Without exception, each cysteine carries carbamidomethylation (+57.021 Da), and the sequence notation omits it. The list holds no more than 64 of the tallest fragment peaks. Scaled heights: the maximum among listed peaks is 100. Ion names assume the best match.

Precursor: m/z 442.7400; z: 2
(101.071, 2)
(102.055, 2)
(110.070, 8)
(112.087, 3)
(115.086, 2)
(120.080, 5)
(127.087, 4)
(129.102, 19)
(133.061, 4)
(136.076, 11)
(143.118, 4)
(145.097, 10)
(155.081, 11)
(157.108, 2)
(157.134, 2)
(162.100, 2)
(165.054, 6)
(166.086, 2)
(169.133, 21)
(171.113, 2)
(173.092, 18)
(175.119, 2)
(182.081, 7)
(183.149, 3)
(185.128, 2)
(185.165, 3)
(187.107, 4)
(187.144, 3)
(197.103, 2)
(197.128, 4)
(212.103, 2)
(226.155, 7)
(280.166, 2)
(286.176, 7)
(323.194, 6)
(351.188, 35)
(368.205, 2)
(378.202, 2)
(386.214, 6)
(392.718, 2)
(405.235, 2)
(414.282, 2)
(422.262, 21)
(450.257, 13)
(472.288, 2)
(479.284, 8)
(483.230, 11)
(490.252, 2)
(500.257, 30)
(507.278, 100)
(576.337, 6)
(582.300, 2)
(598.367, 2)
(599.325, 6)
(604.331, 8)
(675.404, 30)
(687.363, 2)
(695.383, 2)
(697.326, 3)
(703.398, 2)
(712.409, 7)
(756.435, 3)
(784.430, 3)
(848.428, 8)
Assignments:
- 110.07: imm(H)
- 112.09: imm(R-NH3)
- 136.08: imm(Y)
- 182.08: y(1)
- 197.10: b(2)-NH3
- 323.19: a(3)
- 351.19: b(3)
- 378.20: y(3)
- 422.26: a(4)
- 450.26: b(4)
- 479.28: a(5)
- 490.25: b(5)-NH3
- 507.28: b(5)
- 576.34: a(6)
- 604.33: b(6)
- 675.40: a(7)
- 703.40: b(7)
Best candidate: RGHVGPVY (confident, 99%)
Modified residues: none
Precursor error: -1.1 ppm
Intensity explained: 51%
Cleavages seen: 5 of 7
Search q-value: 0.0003
Protein match: NLE domain-containing protein (gldi-1, Q9TYV3)
Protein positions: 399-406
Measured neutral mass: 883.465 Da
Order taken from the database: R1-H3

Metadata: Sampled organism(s): Caenorhabditis elegans. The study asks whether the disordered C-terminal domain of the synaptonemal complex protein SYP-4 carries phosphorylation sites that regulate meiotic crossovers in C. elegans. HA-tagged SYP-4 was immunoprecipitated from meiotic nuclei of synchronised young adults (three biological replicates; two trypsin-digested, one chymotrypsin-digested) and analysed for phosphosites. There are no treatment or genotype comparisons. Sample details: strain: syp-4::ha(ie29); gfp::cosa-1(meIs8); genotype: HA-tagged SYP-4, GFP-tagged COSA-1; material: meiotic nuclei from germline; time: young adult (48 hours after L1); medium: peptone-enriched nematode growth medium with E. coli OP50; treatment: bait: anti-HA antibody (SYP-4::HA); extract: anti-HA immunoprecipitation, in-gel digestion. Protein cleavage by chymotrypsin.